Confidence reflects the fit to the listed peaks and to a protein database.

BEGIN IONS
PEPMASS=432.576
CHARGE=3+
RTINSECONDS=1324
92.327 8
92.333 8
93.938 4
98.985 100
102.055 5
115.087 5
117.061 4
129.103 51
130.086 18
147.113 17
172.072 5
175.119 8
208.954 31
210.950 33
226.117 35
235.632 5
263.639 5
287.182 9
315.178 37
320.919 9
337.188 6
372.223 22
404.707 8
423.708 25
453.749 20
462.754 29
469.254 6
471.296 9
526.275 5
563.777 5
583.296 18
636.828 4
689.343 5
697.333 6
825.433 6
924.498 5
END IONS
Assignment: RSAPGGGNKVPQK (strong, 90%)
Formula: C54H94N20O17
Monoisotopic mass: 1294.7106 Da
Matched intensity: 54%
Backbone bonds with an ion: 8 of 12
Protein's organism: Mus musculus
Precursor neutral mass: 1294.706 Da
Interpreted peaks: 147.11 [y1], 372.22 [y3], 471.30 [y4], 315.18 [b3], 469.25 [b5], 526.28 [b6], 263.64 [b6 2+], 583.30 [b7], 697.33 [b8], 825.43 [b9], 924.50 [b10], 462.75 [b10 2+], 129.10 [y1-H2O], 130.09 [y1-NH3], 404.71 [b9-NH3 2+], 453.75 [b10-H2O 2+], 287.18 [a3], 172.07 [int(GGG)], 226.12 [int(APG)]

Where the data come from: The sample originates from Mus musculus. Sample details: strain: LLCsr; tumor type: lung cancer; extract: membrane-enriched fraction. Proteolytic enzyme: trypsin. Tandem mass spectra were obtained on Q Exactive by means of HCD fragmentation.